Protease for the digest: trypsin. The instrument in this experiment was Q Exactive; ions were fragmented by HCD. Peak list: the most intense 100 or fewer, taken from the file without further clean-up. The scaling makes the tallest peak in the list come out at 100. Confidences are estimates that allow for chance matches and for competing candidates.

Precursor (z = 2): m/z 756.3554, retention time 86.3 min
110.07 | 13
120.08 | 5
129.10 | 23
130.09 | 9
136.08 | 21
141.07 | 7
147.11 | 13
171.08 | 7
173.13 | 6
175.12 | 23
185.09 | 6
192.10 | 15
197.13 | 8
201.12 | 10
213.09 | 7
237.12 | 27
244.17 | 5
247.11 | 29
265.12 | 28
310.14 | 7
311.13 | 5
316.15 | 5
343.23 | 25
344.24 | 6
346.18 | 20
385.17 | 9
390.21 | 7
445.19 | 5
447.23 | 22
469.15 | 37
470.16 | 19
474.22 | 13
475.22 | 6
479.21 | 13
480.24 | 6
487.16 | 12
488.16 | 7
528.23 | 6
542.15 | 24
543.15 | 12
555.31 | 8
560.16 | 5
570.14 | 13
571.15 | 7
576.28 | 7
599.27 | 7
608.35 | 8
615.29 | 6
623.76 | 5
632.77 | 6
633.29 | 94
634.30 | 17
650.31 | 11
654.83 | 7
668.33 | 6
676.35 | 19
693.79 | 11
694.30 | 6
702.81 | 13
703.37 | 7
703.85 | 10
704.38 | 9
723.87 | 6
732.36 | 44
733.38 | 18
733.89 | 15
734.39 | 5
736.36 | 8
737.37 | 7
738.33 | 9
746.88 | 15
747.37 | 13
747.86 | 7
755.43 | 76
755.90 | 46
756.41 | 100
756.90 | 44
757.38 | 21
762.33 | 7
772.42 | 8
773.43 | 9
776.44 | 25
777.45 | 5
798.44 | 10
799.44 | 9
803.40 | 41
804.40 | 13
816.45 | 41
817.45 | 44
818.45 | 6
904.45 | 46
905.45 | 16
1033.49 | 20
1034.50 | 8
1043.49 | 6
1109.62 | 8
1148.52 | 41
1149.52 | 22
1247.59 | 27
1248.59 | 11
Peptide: YTVDETAVGEGGSAR (secure, 99%)
Error: +4.2 ppm
Intensity explained: 40%
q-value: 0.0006
Specificity: one end was not made by the enzyme
Stretches of unproven order: Y1-T2, G12-A14
Ion assignments:
| m/z | ion |
|---|---|
| 136.08 | imm(Y) |
| 173.13 | internal TV-CO |
| 175.12 | y1 |
| 201.12 | internal TV |
| 237.12 | a2 |
| 247.11 | b2-H2O |
| 265.12 | b2 |
| 316.15 | internal TVD |
| 346.18 | b3-H2O |
| 390.21 | y4 |
| 445.19 | internal TVDE |
| 447.23 | y5 |
| 479.21 | b4 |
| 576.28 | y6 |
| 615.29 | y7-H2O |
| 633.29 | y7 |
| 634.30 | y7 13C |
| 732.36 | y8 |
| 733.38 | y8 13C |
| 734.39 | y8 13C2 |
| 762.33 | b7-H2O |
| 803.40 | y9 |
| 804.40 | y9 13C |
| 904.45 | y10 |
| 905.45 | y10 13C |
| 1033.49 | y11 |
| 1034.50 | y11 13C |
| 1148.52 | y12 |
| 1149.52 | y12 13C |
| 1247.59 | y13 |
| 1248.59 | y13 13C |